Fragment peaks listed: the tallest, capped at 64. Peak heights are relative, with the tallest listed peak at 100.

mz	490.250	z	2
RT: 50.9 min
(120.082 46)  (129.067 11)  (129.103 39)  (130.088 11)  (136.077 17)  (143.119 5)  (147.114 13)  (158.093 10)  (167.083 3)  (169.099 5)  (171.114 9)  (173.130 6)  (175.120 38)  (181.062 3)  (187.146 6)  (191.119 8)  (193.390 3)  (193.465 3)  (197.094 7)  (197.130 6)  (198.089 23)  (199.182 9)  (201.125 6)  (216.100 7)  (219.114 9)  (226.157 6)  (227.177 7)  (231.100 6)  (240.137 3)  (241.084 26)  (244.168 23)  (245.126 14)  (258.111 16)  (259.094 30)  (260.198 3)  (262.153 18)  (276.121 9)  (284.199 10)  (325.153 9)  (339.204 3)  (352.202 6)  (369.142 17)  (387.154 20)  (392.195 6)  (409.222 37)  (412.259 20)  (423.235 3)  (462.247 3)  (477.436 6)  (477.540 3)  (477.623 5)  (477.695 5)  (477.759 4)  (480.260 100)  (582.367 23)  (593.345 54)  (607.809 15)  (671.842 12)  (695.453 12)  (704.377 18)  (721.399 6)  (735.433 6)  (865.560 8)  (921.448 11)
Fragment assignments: 120.082 imm. F, 158.093 y1-NH3+, 175.120 y1+, 231.100 a2+, 241.084 b2-H2O+, 245.126 y2-NH3+, 259.094 b2+, 262.153 y2+, 352.202 y6-H2O++, 369.142 b3-H2O+, 387.154 b3+, 593.345 y5+, 704.377 y6-NH3+, 721.399 y6+
Hits:
  EEQAFLSR: likely, 80%
  EEQALFSR: unlikely, 10%
The order of two neighbouring residues is in doubt.
Observed mass: 978.485 Da
Probable co-eluting peptide: LGLLGLPAPK, charge 2, m/z 489.82; its peaks: 147.114 y1+, 171.114 b2+, 244.168 y2+, 284.199 b3+, 412.259 y4+, 582.367 y6+, 695.453 y7+, 865.560 y9+

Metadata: Sample origin: Homo sapiens. The sample: strain: HEK293T; material: cells; genotype: stable expression of C-terminal SFB-tagged SLX4IP; treatment: untreated; extract: tandem affinity purification (streptavidin and S-protein beads). Proteins were proteolysed with trypsin. Instrument: Q Exactive (fragmentation by HCD).